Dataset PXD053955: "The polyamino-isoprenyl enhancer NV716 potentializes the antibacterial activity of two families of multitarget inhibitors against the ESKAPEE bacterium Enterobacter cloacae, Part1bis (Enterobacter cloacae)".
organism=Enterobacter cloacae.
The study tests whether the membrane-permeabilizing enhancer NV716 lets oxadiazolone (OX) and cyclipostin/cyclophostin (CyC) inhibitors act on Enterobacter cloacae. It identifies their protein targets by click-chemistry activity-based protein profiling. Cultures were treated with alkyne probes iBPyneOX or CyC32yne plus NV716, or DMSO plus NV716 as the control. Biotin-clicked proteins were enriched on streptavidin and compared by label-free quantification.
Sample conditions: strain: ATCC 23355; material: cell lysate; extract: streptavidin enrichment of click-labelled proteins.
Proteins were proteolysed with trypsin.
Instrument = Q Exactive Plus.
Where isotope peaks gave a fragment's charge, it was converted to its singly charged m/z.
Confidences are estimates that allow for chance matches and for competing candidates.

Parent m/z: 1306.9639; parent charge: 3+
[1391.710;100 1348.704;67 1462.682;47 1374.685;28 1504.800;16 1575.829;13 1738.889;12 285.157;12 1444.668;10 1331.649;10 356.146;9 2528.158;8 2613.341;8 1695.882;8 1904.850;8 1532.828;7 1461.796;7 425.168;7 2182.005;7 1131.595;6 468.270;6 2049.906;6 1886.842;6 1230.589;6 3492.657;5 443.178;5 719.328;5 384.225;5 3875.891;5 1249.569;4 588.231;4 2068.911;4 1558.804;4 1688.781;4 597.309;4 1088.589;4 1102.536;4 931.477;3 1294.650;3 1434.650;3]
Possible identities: {"NVAVFDTAFHQTMPEESYLYALPYSLYK[Carbamyl]EHGVR": "90%"}
Mods: carbamylation on K28
Calculated monoisotopic mass: 3917.8723 Da
Mass error: -0.6 ppm
Bond coverage: 17 of 32
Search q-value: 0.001
From protein: Acetate kinase (ackA, A0ABD0BSG2)
Location: 145-177
Residues whose order the peaks leave open: N1-A3, F5-H10, P14-E15, E16-S17, Y18-L19, S25-L26, Y27-K28, H30-R33
Matched peaks:
* 285.157 = b3
* 356.146 = internal PEE
* 384.225 = b4
* 443.178 = internal PEES
* 468.270 = y4
* 597.309 = y5
* 719.328 = internal PEESYL
* 931.477 = y7
* 1102.536 = b10
* 1131.595 = y9
* 1230.589 = b11
* 1294.650 = y10
* 1331.649 = b12
* 1374.685 = y11-NH3
* 1391.710 = y11
* 1444.668 = b13-H2O
* 1462.682 = b13
* 1504.800 = y12
* 1558.804 = y13-NH3
* 1575.829 = y13
* 1688.781 = b15
* 1738.889 = y14
* 1886.842 = b17-H2O
* 1904.850 = b17
* 2049.906 = b18-H2O